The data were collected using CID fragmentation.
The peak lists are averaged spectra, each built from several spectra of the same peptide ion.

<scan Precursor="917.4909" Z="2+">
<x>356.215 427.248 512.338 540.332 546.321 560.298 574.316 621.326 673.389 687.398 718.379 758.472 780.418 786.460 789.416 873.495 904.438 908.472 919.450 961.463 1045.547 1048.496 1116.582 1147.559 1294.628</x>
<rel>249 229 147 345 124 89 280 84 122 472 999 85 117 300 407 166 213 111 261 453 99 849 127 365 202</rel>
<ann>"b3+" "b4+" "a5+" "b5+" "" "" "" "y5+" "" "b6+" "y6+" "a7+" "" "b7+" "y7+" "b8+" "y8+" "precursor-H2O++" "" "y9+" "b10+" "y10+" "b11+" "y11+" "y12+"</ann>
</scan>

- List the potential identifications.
  #1 LLEALFVSGDAPPYSVR, 99%

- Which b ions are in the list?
  b3, b4, b5, b6, b7, b8, b10 and b11.

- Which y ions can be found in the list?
  y5, y6, y7, y8, y9, y10, y11 and y12.

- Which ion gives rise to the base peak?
  That peak, m/z 718.379, is y6+: the last 6 residues (PPYSVR), charge 1+.